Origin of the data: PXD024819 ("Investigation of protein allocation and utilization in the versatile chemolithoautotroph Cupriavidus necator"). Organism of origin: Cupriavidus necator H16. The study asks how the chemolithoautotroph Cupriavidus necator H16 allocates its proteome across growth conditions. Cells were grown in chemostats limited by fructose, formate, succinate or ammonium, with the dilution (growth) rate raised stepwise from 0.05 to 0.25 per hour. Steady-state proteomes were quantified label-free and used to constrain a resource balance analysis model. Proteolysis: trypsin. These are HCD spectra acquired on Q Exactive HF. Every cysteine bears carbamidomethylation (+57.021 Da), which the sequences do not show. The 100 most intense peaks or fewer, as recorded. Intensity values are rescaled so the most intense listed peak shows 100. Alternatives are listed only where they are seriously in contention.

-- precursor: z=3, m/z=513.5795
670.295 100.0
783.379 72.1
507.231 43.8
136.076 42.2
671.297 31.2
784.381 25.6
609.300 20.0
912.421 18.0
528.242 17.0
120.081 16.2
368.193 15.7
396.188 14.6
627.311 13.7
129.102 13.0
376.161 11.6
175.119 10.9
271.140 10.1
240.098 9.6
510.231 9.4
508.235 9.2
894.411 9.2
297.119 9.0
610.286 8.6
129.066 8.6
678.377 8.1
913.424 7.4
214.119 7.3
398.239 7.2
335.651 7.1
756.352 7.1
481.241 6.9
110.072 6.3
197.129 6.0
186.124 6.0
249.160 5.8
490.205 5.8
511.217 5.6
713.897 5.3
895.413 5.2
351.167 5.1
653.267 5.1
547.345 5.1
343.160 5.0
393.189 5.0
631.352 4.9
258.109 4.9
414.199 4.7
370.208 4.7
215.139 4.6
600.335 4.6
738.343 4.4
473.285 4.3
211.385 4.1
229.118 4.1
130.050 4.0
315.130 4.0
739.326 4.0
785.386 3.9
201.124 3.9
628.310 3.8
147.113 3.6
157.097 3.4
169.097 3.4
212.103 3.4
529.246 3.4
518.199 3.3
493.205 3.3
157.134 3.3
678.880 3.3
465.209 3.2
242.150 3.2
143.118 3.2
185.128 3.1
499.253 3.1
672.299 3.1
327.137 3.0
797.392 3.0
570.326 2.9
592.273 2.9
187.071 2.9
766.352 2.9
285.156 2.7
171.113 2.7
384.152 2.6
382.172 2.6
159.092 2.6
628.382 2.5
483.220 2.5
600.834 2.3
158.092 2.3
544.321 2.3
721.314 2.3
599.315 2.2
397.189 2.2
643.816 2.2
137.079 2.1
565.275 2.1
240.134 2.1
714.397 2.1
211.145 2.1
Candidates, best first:
  EQGVNVEIYNW[+31.9898]R 0.90
Mods: dioxidation on W11; Formula: C67H99N19O23; From protein: Probable extra-cytoplasmic solute receptor,putative component of transport system, tripartite tricarboxylate transport (TTT) family (H16_A3718, Q0K5E7); Precursor neutral mass: 1537.717 Da; Stretches of unproven order: E1-Q2
Assigned peaks:
  175.119 y1
  393.189 y2
  507.231 y3
  670.295 y4
  335.651 y4^2
  783.379 y5
  912.421 y6
  258.109 b2
  315.130 b3
  414.199 b4
  528.242 b5
  627.311 b6
  756.352 b7
  158.092 y1-NH3
  376.161 y2-NH3
  490.205 y3-NH3
  653.267 y4-NH3
  327.137 y4-NH3^2
  766.352 y5-NH3
  894.411 y6-H2O
  240.098 b2-H2O
  297.119 b3-H2O
  396.188 b4-H2O
  510.231 b5-H2O
  511.217 b5-NH3
  609.300 b6-H2O
  610.286 b6-NH3
  738.343 b7-H2O
  739.326 b7-NH3
  599.315 a6
  129.102 GV-CO internal
  157.097 GV internal
  186.124 VN-CO internal
  201.124 VE-CO internal
  214.119 VN internal
  229.118 VE internal
  271.140 GVN internal
  285.156 QGV internal
  343.160 NVE internal
  370.208 GVNV internal
  136.076 imm. Y
  159.092 imm. W
  137.079 imm. Y 13C
  397.189 b4-H2O 13C
  508.235 y3 13C
  529.246 b5 13C
  628.310 b6 13C
  671.297 y4 13C
  672.299 y4 13C2
  784.381 y5 13C
  785.386 y5 13C2
  895.413 y6-H2O 13C
  913.424 y6 13C